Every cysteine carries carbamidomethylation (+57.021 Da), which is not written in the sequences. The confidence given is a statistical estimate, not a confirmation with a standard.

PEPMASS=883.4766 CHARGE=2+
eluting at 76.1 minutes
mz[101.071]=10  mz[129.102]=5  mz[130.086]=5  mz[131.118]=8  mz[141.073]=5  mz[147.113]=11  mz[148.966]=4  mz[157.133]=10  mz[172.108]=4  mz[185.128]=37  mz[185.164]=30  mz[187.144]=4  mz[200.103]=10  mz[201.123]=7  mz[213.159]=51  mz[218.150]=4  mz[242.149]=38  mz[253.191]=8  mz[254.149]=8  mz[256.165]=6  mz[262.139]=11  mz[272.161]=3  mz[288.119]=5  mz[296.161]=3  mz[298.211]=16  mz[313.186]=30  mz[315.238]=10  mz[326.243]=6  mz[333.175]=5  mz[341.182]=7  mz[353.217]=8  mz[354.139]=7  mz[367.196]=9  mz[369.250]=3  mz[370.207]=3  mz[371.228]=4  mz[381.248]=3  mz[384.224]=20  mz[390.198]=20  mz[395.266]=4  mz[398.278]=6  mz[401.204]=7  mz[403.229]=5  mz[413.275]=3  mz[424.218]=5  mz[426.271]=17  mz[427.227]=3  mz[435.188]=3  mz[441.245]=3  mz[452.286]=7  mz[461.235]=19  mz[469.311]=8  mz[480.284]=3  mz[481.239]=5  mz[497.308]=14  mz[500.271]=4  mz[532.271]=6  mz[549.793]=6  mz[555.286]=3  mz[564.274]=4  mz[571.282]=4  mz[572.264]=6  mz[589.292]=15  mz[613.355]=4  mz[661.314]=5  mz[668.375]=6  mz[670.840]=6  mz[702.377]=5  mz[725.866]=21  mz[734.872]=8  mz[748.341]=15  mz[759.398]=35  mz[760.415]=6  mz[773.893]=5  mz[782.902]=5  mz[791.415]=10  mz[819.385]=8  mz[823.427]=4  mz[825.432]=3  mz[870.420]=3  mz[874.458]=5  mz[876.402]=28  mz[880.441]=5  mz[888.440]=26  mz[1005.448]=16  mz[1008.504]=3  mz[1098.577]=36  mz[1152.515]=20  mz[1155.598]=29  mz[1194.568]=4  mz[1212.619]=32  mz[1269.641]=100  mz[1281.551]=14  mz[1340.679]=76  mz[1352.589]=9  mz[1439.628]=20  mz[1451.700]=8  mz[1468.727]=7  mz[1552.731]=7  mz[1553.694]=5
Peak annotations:
* 101.071 = Imm-Q
* 129.102 = y1-H2O
* 130.086 = y1-NH3
* 147.113 = y1
* 157.133 = a2
* 172.108 = QA-CO internal
* 185.128 = b2
* 200.103 = QA internal
* 242.149 = LQ internal
* 262.139 = y2
* 298.211 = b3
* 313.186 = ALQ internal
* 333.175 = y3
* 370.207 = LQAG internal
* 384.224 = ALQA internal
* 390.198 = y4
* 398.278 = a4
* 426.271 = b4
* 461.235 = y5
* 469.311 = a5
* 480.284 = b5-NH3
* 497.308 = b5
* 549.793 = y11^2
* 571.282 = y6-H2O
* 572.264 = y6-NH3
* 589.292 = y6
* 668.375 = b8
* 670.840 = y15^2
* 702.377 = y7
* 725.866 = y16-H2O^2
* 734.872 = y16^2
* 759.398 = y8
* 782.902 = y17-NH3^2
* 791.415 = y17^2
* 888.440 = y9
* 1098.577 = y11
* 1155.598 = y12
* 1212.619 = y13
* 1269.641 = y14
* 1340.679 = y15
* 1451.700 = y16-NH3
* 1468.727 = y16
Suggested sequence: LALQAGGGPIEGLQAGADK
Est. probability: 0.99
Mods: none | Formula: C76H128N22O26 | Calculated monoisotopic mass: 1764.9370 Da | Error: +0.9 ppm | Explained intensity: 62% | Precursor neutral mass: 1764.939 Da | Order taken from the database: L1-A2, P9-I10
Further peaks fit a co-eluting peptide: LVISAEFEGASEENAAK (2+, m/z 882.94): b2 213.159, y2 218.150, b3 326.243, y4 403.229, b4 413.275, y5 532.271, b6 613.355, y6 661.314, y7 748.341, y8 819.385, y9 876.402, y10 1005.448, y11 1152.515, y12 1281.551, y13 1352.589, y14 1439.628

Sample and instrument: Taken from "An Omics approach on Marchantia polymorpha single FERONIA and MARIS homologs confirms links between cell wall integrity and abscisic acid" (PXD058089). Material from Marchantia polymorpha was analysed. Sample conditions: run type: fraction series; material: thallus with rhizoids; pooled conditions: Tak-1, Tak-2, Mpfer-1, Mpmri-1; extract: strong cation exchange fractionation; fraction: SCX fraction 5. The proteins were cleaved with trypsin. The fragmentation method was HCD, and the measurements were made on Q Exactive Plus.